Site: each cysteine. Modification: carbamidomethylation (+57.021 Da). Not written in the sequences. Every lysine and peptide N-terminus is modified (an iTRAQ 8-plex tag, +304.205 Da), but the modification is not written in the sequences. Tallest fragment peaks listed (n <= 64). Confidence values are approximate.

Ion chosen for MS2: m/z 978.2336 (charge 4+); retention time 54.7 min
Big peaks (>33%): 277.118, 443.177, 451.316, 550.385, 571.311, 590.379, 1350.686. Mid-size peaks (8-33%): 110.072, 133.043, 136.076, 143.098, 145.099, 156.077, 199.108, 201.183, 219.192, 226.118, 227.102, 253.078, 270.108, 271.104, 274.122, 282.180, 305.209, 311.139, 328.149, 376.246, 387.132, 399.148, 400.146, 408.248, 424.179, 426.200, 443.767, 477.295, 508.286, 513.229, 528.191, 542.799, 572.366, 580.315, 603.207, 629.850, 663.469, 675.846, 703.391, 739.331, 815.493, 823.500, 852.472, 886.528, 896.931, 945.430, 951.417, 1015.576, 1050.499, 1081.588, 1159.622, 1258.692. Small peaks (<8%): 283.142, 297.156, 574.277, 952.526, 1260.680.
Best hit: ATLPQAESGVFEFYLCPETDPGDEECLVK
Estimated probability: 0.99
PTMs: only the fixed ones; Theoretical neutral mass: 3908.8950 Da; Precursor mass error: +2.6 ppm; Intensity explained: 63%; Cleavages seen: 15 of 28; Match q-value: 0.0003; Stretches of unproven order: P4-Q5, S8-G9, F11-C16, P17-D20, P21-D23
Peaks accounted for: imm. C(cam) 133.043 | imm. Y 136.076 | int(PE-CO) 199.108 | int(PQ) 226.118 | int(PE) 227.102 | int(DPG) 270.108 | int(LC) 274.122 | int(FE) 277.118 | int(FY-CO) 283.142 | int(PQA) 297.156 | int(FY) 311.139 | int(PET) 328.149 | b1 376.246 | int(CPE) 387.132 | int(PGDE) 399.148 | int(PQAE) 426.200 | int(PETD) 443.177 | y1 451.316 | b2 477.295 | int(PQAES) 513.229 | int(PGDEE) 528.191 | y2 550.385 | b3-H2O 572.366 | b3 590.379 | y3 663.469 | y9 2+ 675.846 | b5 815.493 | y4 823.500 | b6 886.528 | y13 2+ 896.931 | b7 1015.576 | y6 1081.588 | b9 1159.622 | b10 1258.692 | y9 1350.686

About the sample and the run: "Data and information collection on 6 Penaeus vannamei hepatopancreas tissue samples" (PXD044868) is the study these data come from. Sample origin: Penaeus vannamei. Sample conditions: material: hepatopancreas; treatment: white spot syndrome virus infection; time: 12 h post infection. The proteins had been digested by trypsin. The instrument used was Q Exactive HF.